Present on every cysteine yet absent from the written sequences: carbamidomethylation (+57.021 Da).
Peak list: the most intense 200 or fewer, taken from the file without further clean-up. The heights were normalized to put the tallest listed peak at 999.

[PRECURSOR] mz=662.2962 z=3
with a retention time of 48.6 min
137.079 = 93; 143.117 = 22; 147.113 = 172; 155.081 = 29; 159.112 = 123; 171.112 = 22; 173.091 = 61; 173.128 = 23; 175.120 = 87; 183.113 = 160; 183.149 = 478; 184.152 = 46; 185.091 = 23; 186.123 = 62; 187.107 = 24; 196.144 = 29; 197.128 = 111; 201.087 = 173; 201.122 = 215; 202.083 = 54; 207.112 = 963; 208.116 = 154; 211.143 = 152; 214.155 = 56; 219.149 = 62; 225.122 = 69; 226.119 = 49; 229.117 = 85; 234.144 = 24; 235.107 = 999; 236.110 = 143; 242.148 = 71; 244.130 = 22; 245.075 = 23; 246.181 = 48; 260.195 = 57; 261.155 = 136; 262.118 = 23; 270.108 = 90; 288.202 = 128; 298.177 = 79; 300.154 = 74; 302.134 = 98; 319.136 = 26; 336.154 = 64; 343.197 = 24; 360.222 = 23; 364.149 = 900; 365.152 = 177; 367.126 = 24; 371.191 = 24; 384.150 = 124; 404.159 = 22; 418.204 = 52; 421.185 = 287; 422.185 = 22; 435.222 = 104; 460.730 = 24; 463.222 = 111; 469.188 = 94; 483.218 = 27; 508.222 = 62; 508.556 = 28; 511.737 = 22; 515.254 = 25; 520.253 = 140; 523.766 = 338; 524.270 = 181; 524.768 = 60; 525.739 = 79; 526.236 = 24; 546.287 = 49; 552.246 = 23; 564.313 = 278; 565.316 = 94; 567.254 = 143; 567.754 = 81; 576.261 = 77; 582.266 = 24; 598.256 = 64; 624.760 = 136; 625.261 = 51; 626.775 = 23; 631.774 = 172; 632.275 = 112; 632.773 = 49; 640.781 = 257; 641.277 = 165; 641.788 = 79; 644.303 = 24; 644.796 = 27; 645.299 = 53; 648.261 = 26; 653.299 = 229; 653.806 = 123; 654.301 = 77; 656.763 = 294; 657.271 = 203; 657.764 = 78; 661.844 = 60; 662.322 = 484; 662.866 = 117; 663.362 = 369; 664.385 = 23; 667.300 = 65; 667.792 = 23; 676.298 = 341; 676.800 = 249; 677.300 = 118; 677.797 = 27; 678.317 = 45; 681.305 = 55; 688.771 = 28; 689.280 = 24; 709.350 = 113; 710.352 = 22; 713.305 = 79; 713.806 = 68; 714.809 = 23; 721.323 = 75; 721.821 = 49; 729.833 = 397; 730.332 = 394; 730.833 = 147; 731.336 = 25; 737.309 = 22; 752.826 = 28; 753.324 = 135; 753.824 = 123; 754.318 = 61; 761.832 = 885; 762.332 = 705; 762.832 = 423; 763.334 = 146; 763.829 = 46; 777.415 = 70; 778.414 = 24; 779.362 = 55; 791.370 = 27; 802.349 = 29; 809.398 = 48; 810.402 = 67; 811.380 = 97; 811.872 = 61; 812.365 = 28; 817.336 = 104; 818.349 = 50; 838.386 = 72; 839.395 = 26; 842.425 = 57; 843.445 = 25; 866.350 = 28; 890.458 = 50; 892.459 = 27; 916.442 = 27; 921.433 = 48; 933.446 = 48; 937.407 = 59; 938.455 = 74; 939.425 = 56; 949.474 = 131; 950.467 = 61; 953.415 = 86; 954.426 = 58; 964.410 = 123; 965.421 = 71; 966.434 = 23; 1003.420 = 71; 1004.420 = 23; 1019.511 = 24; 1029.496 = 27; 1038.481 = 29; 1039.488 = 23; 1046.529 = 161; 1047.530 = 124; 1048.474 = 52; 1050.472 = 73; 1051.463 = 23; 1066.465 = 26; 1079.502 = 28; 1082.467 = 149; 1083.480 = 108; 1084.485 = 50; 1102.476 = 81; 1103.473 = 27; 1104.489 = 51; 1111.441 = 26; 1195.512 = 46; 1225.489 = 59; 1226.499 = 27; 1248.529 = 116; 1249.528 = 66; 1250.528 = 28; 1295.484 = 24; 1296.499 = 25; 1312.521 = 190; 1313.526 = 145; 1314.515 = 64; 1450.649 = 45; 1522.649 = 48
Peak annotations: 147.113 y(1)+ +K | 261.155 y(2)+ +N | 421.185 y(3)+ +C | 520.253 y(4)+ +V | 817.336 y(6)+ +CH | 964.410 y(7)+ +F | 1111.441 y(8)+ +M[Oxidation] | 1225.489 y(9)+ +N | 1312.521 y(10)+ +S | 656.763 y(10)++ | 713.305 y(11)++ +I | 1522.649 y(12)+ +P | 761.832 y(12)++ | 235.107 b(2)+ +YA | 364.149 b(3)+ +E | 463.222 b(4)+ +V | 244.130 y(2)-NH3+ | 404.159 y(3)-NH3+ | 1248.529 y(10)-CH4SO+ | 1295.484 y(10)-NH3+ | 681.305 y(11)-CH4SO++ | 729.833 y(12)-CH4SO++ | 752.826 y(12)-H2O++ | 753.324 y(12)-NH3++ | 207.112 a(2)+ | 336.154 a(3)+ | 435.222 a(4)+ | 173.091 internal-AE-CO | 173.128 internal-IS-CO | 183.113 internal-IS-H2O | 183.149 internal-PI-CO | 197.128 internal-VP | 201.087 internal-AE | 201.122 internal-IS | 202.083 internal-SN | 211.143 internal-PI | 229.117 internal-EV | 298.177 internal-PIS | 300.154 internal-AEV | 184.152 internal-PI-CO isotope | 208.116 a(2)+ isotope | 236.110 b(2)+ isotope | 365.152 b(3)+ isotope | 422.185 y(3)+ isotope | 657.271 y(10)++ isotope | 713.806 y(11)++ isotope | 730.332 y(12)-CH4SO++ isotope | 730.833 y(12)-CH4SO++ 2nd isotope | 731.336 y(12)-CH4SO++ 3rd isotope | 753.824 y(12)-NH3++ isotope | 762.332 y(12)++ isotope | 762.832 y(12)++ 2nd isotope | 763.334 y(12)++ 3rd isotope | 965.421 y(7)+ isotope | 1226.499 y(9)+ isotope | 1249.528 y(10)-CH4SO+ isotope | 1250.528 y(10)-CH4SO+ 2nd isotope | 1296.499 y(10)-NH3+ isotope | 1313.526 y(10)+ isotope
Leading candidate: YAEVPISNM[Oxidation]FCHVCNK
How sure: 0.99
Alternative assignments: none close
PTMs: oxidation on M9 | Precursor error: +1.3 ppm | Matched intensity: 52% | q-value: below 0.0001

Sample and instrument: The sample was sourced from Nasonia vitripennis. For digestion, trypsin was used. Source instrument: Q Exactive HF.